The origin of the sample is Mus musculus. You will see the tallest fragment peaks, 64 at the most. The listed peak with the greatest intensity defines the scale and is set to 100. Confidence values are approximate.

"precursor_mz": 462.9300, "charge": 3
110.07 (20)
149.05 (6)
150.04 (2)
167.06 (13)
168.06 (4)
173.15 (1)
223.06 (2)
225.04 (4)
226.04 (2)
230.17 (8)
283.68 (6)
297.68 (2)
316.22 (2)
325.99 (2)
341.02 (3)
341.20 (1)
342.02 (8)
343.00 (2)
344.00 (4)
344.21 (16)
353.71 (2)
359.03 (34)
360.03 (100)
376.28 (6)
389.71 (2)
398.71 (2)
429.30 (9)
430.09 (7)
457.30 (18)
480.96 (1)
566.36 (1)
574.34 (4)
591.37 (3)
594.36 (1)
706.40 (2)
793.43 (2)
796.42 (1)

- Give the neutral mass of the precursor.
  The expression (m/z − 1.00728) × 3 evaluates to 1385.768 Da.

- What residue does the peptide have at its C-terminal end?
  Lysine, i.e. K.

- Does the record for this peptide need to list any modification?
  Yes, this peptide has a TMT 6/10/11-plex tag on the N-terminus, deamidation on N5 and a TMT 6/10/11-plex tag on K8.

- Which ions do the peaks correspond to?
  376.28 (y1), 591.37 (y3), 706.40 (y4), 793.43 (y5), 344.21 (b1), 457.30 (b2), 594.36 (b3), 297.68 (b3(2+)), 341.20 (b4(2+)), 796.42 (b5), 398.71 (b5(2+)), 574.34 (y3-17), 389.71 (b5-18(2+)), 316.22 (a1), 429.30 (a2), 566.36 (a3), 110.07 (imm. H), 230.17 (whole tag)

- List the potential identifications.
  [TMT6plex]-NLHSN[Deamidated]QSK[TMT6plex] [confident]

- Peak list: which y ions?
  y1, y3, y4 and y5.

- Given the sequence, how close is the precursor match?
  The theoretical value, m/z 462.9296, yields a relative error of +0.9 ppm.

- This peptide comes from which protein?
  Synaptotagmin-13 (Syt13, Q9EQT6), residues 313 to 320.